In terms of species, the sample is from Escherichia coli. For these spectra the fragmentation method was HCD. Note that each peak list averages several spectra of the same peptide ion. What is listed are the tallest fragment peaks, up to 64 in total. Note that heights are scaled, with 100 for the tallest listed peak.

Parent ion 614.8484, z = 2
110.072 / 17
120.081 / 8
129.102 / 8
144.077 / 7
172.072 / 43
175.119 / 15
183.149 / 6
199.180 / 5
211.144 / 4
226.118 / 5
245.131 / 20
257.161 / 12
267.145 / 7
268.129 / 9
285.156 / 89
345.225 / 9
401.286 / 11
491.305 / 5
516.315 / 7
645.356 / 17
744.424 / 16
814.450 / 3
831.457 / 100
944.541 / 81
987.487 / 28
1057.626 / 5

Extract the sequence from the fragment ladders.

The neutral mass calculated from the precursor m/z 614.8484 and charge 2+ is 1227.682 Da.

y ladder (C-terminus first), start = water + proton (19.018):
y1 175.119: +156.101 = R
y3 401.286: +226.167 = maybe L/I + L/I
y4 516.315: +115.029 = D
y5 645.356: +129.041 = E
y6 744.424: +99.068 = V
y7 831.457: +87.033 = S
y8 944.541: +113.084 = L/I
y9 1057.626: +113.085 = L/I
What is left from the last y ion to MH+: 171.06 = a mass that would fit G + N

b fragments, read from the N-terminus, starting with one proton (1.007):
b2 172.072: +171.065 = a mass that would fit G + N
b3 285.156: +113.084 = L/I

Together the steps give <171.065>LLSVED<226.167>R, with each open stretch written as its mass. Mass does not tell L from I, so L stands for either.

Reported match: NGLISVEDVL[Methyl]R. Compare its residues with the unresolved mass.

- NG: calculated 171.064, observed 171.065
- VL[Methyl]: calculated 226.168, observed 226.167
The peptide's calculated mass is 1227.682 Da.

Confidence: secure, 99%
Fragment matches: {"144.077": "a2", "172.072": "b2", "175.119": "y1", "257.161": "a3", "267.145": "b3-H2O", "268.129": "b3-NH3", "285.156": "b3", "401.286": "y3", "516.315": "y4", "645.356": "y5", "744.424": "y6", "831.457": "y7", "944.541": "y8", "1057.626": "y9"}